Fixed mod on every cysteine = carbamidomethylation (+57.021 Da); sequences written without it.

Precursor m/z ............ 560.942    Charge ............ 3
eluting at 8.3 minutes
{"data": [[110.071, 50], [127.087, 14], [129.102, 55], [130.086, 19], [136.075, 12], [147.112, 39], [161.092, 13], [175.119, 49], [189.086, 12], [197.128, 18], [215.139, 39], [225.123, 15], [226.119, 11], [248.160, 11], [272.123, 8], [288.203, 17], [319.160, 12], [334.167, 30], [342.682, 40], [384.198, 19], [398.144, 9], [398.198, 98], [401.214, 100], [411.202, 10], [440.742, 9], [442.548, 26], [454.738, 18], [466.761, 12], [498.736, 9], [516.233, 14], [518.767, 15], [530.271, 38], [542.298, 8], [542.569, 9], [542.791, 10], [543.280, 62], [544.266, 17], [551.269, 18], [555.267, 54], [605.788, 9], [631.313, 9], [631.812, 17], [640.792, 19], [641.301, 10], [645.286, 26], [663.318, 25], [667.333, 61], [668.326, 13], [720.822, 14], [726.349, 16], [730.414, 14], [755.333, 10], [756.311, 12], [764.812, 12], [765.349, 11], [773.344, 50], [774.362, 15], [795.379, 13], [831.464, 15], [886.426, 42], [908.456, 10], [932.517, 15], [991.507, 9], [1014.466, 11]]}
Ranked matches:
1) RFPEHQLQEDPER 99%
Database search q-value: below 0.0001
Neutral mass: 1679.804 Da
Order not shown by the fragments: R1-E4, P11-E12
Fragment ions: 175.119 [y1 +R]; 401.214 [y3 +PE]; 516.233 [y4 +D]; 645.286 [y5 +E]; 773.344 [y6 +Q]; 886.426 [y7 +L]; 1014.466 [y8 +Q]; 530.271 [b4]; 667.333 [b5 +H]; 334.167 [b5^2+]; 795.379 [b6 +Q]; 398.198 [b6^2+]; 908.456 [b7 +L]; 454.738 [b7^2+]; 518.767 [b8^2+ +Q]; 640.792 [b10^2+ +ED]; 755.333 [y6-H2O]; 756.311 [y6-NH3]; 498.736 [y8-H2O^2+]; 384.198 [b3-NH3]; 555.267 [parent-NH3^3+]; 110.071 [imm. H]

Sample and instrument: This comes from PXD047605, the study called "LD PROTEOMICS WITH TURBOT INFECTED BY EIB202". Organism of origin: Scophthalmus maximus. Liver homogenised in sucrose buffer, lipid droplets purified by ultracentrifugation and washing, proteins extracted; 4D label-free LC-MS/MS on Q Exactive HF. Sample conditions: material: liver lipid droplets; time: 48 hours post-injection; treatment: PBS injection (control). Proteins were digested with trypsin. Instrument = Q Exactive HF; fragmentation = HCD.